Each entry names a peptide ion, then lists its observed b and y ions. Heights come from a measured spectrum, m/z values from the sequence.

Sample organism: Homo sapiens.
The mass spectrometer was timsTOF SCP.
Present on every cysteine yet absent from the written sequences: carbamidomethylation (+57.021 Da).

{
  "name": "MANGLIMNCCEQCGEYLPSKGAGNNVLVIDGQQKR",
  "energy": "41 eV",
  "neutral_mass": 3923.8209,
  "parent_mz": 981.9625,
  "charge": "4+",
  "m_z": [374.1493,487.2333,600.3174,616.3525,731.3578,731.3795,844.4636,941.0187,943.5320,997.5607],
  "intensity": [79,85,71,57,78,100,54,96,60,34],
  "assignment": ["b4","b5","b6","y5","b7","y6","y7","y18++","y8","y19++"]
}

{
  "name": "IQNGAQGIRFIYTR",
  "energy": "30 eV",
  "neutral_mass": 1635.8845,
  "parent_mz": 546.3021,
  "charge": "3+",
  "m_z": [242.1499,484.7874,513.2982,552.3140,577.3275,612.3100,612.8460,641.3568,698.3782,699.3824,762.4075,1025.5891],
  "intensity": [29,29,44,25,27,15,22,26,100,52,53,8],
  "assignment": ["b2","y7++","y8++","y4","y9++","b6","y10++","y11++","y12++","y5","y13++","y8"]
}

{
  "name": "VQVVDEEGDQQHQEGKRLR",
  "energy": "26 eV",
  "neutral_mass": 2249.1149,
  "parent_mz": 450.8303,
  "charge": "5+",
  "m_z": [228.1343,315.2139,327.2027,379.7352,426.2711,443.7645,444.3041,512.2939,541.2980,576.3232,629.4205,670.3406,886.5217],
  "intensity": [41,24,20,64,30,100,43,75,40,89,9,28,28],
  "assignment": ["b2","y5++","b3","y6++","b4","y7++","y3","y8++","b5","y9++","y5","b6","y7"]
}

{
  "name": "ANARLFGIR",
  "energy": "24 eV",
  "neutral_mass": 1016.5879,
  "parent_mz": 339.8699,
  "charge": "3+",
  "m_z": [345.2245,413.2256,416.7612,422.2454,473.7827,492.2929,605.3770],
  "intensity": [15,18,54,28,100,6,24],
  "assignment": ["y3","b4","y7++","b8++","y8++","y4","y5"]
}